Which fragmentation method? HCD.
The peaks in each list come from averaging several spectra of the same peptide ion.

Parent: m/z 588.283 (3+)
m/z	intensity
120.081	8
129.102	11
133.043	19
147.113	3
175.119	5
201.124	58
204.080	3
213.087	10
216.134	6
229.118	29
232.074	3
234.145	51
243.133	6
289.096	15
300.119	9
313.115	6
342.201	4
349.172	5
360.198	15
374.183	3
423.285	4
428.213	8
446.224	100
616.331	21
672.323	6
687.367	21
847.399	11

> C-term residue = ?
It is lysine (K).

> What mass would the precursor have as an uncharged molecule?
1761.827 Da. Working: subtract the proton mass 1.00728 from the m/z, then multiply by 3.

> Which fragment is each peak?
147.113 -> y1 +K; 234.145 -> y2 +S; 349.172 -> y3 +D; 446.224 -> y4 +P; 616.331 -> y6 +GI; 687.367 -> y7 +A; 847.399 -> y8 +C(+57.02); 229.118 -> b2 +DL; 342.201 -> b3 +L; 672.323 -> b6 +ENS; 129.102 -> y1-H2O; 216.134 -> y2-H2O; 428.213 -> y4-H2O; 201.124 -> a2; 204.080 -> C(+57.02)A-CO internal; 213.087 -> PD internal; 232.074 -> C(+57.02)A internal; 243.133 -> LE internal; 289.096 -> C(+57.02)AG internal; 300.119 -> PDS internal; 133.043 -> imm(C(cam))

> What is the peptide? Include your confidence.
DLLENSMLC(+57.02)AGIPDSK, almost certain

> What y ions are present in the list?
y1, y2, y3, y4, y6, y7 and y8.

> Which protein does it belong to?
Kallikrein-7 (KLK7, P49862), residues 182 to 197.